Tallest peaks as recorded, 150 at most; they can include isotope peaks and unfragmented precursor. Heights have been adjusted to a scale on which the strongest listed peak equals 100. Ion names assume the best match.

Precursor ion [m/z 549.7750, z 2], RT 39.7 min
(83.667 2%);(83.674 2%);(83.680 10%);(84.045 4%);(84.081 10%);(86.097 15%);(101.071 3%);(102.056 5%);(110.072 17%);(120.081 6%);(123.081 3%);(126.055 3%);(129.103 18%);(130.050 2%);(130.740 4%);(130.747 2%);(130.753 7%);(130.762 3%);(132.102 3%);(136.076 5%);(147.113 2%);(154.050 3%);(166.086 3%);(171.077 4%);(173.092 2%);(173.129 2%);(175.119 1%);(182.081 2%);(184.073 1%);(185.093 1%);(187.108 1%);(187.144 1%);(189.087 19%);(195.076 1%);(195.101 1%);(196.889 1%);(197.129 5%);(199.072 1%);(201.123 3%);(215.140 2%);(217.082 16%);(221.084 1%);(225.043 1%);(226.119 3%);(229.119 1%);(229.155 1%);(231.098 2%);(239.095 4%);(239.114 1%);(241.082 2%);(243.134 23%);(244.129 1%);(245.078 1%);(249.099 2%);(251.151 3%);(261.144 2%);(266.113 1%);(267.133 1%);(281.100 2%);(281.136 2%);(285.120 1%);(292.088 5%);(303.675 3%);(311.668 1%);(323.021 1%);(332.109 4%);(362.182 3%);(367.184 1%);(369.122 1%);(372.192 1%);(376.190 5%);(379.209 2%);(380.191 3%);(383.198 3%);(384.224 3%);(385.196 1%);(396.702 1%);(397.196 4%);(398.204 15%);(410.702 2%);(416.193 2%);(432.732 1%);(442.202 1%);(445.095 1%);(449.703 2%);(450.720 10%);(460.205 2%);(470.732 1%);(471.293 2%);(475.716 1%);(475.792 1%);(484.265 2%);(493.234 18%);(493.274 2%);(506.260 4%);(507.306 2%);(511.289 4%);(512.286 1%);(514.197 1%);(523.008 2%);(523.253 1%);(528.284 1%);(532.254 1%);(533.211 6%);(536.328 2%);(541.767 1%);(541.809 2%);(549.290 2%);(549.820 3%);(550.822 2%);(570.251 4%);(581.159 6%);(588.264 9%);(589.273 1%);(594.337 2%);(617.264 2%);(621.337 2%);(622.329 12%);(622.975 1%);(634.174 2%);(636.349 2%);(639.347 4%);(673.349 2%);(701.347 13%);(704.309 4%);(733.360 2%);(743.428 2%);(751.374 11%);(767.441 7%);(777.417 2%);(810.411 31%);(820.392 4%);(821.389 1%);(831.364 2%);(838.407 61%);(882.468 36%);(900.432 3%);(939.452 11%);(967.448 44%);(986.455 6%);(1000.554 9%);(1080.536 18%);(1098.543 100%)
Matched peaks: 132.10 -> y1, 261.14 -> y2, 398.20 -> y3, 511.29 -> y4, 639.35 -> y5, 767.44 -> y6, 384.22 -> y6^2, 882.47 -> y7, 506.26 -> y8^2, 217.08 -> b2, 332.11 -> b3, 460.21 -> b4, 588.26 -> b5, 701.35 -> b6, 838.41 -> b7, 967.45 -> b8, 243.13 -> y2-18, 380.19 -> y3-18, 493.27 -> y4-18, 621.34 -> y5-18, 432.73 -> y7-18^2, 199.07 -> b2-18, 570.25 -> b5-18, 820.39 -> b7-18, 410.70 -> b7-18^2, 475.72 -> b8-17^2, 189.09 -> a2, 673.35 -> a6, 810.41 -> a7, 939.45 -> a8, 1098.54 -> precursor, 244.13 -> internal DK, 245.08 -> internal ED, 251.15 -> internal LH, 379.21 -> internal QLH, 507.31 -> internal KQLH, 84.05 -> immonium E-18, 84.08 -> immonium K-17, 86.10 -> immonium L/I, 101.07 -> immonium Q, 102.06 -> immonium E, 110.07 -> immonium H, 589.27 -> b5 M+1, 821.39 -> b7-18 M+1
Proposed sequence: SEDKQLHEL (99%)
Mods: none | Chemical formula: C46H75N13O18 | Calculated monoisotopic mass: 1097.5353 Da | Error: +0.1 ppm | Intensity explained: 62% | From protein: Unconventional myosin-Ig (MYO1G, B0I1T2) | Protein's organism: Homo sapiens | Measured neutral mass: 1097.535 Da

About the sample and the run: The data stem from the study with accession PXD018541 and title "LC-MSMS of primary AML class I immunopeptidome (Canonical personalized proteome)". Material from Homo sapiens was analysed. Sample conditions: material: xenograft tumor from NSG mouse; clinical group: acute myeloid leukemia; extract: MHC class I peptides. These are peptides measured without any protease digest. For these measurements the instrument was Q Exactive HF.